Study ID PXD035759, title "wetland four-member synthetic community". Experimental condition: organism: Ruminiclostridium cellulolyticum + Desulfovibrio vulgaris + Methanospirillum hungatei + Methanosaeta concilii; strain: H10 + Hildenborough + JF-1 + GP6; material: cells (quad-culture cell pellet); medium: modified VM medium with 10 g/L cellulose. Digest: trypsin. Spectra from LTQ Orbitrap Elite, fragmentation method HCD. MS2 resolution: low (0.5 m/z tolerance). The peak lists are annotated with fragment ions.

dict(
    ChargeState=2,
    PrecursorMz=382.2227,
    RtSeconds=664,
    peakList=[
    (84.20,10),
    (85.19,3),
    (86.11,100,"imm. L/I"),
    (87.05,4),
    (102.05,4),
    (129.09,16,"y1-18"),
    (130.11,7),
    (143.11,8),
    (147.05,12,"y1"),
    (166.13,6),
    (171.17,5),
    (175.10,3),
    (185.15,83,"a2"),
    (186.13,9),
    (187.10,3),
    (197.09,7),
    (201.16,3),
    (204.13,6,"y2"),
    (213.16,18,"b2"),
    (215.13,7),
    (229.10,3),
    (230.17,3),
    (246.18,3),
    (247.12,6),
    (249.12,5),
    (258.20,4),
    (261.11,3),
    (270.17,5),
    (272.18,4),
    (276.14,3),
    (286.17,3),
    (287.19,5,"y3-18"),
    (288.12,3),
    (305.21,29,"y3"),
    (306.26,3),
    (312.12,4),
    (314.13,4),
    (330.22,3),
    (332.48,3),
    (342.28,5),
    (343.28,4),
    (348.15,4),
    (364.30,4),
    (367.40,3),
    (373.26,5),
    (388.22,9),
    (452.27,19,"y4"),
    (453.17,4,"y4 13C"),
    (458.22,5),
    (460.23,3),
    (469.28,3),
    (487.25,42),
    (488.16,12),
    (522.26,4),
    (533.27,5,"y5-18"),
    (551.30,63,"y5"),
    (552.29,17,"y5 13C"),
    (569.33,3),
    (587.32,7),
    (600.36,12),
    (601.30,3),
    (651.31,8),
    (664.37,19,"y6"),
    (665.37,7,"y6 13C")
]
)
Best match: VIVM(+15.99)TGK
How sure: 99%
Formula: C33H62N8O10S; Theoretical neutral mass: 762.4310 Da; Precursor error: -0.1 ppm; Share of listed intensity explained: 59%; Backbone bonds with an ion: 6 of 6; Protein's organism: Ruminiclostridium cellulolyticum; Precursor neutral mass: 762.431 Da; Order not shown by the fragments: none